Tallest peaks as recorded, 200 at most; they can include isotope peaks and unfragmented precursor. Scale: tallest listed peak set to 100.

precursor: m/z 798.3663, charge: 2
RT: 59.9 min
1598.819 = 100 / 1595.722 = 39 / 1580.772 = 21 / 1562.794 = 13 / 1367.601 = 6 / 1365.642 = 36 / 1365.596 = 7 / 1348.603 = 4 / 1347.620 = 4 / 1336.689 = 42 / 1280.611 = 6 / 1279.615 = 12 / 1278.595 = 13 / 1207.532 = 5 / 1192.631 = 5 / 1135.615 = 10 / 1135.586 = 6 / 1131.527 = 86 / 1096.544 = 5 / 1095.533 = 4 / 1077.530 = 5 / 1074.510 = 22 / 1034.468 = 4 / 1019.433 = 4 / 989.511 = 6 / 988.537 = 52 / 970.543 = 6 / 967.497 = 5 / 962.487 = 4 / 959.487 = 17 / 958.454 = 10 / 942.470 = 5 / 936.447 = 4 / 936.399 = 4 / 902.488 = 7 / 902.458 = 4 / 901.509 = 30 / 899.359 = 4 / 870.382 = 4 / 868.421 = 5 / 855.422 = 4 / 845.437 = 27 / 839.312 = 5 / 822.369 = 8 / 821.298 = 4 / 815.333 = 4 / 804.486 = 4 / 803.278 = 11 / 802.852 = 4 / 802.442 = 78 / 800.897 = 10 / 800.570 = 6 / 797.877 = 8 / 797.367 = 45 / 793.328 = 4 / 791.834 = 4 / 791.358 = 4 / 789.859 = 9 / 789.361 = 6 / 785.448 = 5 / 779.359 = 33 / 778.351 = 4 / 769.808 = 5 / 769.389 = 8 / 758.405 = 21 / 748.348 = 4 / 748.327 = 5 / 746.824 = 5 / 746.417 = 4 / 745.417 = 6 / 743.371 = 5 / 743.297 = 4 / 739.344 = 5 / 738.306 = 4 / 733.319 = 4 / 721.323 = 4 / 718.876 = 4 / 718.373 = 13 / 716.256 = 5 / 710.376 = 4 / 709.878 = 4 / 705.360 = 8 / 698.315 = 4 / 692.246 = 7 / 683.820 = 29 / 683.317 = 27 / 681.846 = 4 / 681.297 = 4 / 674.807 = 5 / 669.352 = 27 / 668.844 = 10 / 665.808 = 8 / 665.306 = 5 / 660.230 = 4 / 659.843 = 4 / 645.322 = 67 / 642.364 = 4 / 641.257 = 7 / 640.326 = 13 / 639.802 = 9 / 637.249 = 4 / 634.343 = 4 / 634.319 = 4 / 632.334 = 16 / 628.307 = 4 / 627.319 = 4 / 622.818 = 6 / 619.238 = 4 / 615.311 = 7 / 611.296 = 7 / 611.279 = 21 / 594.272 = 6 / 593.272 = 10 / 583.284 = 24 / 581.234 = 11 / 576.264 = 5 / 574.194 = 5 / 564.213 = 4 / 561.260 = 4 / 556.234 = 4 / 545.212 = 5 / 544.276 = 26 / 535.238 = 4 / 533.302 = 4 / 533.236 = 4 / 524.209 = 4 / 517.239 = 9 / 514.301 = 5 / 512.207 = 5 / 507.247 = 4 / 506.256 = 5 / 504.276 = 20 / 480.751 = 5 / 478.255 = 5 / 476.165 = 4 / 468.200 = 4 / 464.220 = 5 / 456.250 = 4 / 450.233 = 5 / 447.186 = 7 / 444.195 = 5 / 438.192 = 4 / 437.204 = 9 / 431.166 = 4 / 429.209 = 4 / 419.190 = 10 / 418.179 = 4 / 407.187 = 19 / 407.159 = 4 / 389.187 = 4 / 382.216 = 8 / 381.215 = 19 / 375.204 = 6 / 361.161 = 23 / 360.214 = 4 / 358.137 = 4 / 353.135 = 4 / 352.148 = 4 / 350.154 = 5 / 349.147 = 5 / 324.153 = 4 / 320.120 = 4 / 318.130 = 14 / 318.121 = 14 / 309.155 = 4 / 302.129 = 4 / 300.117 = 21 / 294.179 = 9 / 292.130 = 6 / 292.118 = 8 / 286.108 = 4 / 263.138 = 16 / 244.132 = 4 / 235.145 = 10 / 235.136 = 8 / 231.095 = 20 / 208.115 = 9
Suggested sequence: TESFGDNSLTYSFK (99%)
Elemental formula: C71H102N16O26
Source protein: Chromosome partitioning protein ParA (SAMN05444388_10241, A0A1M6XSP6)
Location: 235-248
Neutral mass: 1594.718 Da
Order taken from the database: T1-E2, F13-K14
Labelled peaks: 294.179 [y2 +FK], 381.215 [y3 +S], 544.276 [y4 +Y], 645.322 [y5 +T], 758.405 [y6 +L], 845.437 [y7 +S], 959.487 [y8 +N], 1074.510 [y9 +D], 1131.527 [y10 +G], 1278.595 [y11 +F], 639.802 [y11++], 1365.642 [y12 +S], 683.317 [y12++], 231.095 [b2 +TE], 318.130 [b3 +S], 637.249 [b6 +FGD], 627.319 [y5-H2O], 1347.620 [y12-H2O], 1348.603 [y12-NH3], 674.807 [y12-NH3++], 300.117 [b3-H2O], 447.186 [b4-H2O], 619.238 [b6-H2O], 821.298 [b8-NH3], 789.361 [p-H2O++], 789.859 [p-NH3++], 1595.722 [p], 292.130 [int. SFG], 320.120 [int. FGD], 352.148 [int. TYS], 382.216 [y3 isotope], 683.820 [y12++ isotope]

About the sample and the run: The sample analysed here came from Flavobacterium johnsoniae. Recorded for this sample: medium: CYE medium. Protease: trypsin. What were the spectra measured on? timsTOF Pro.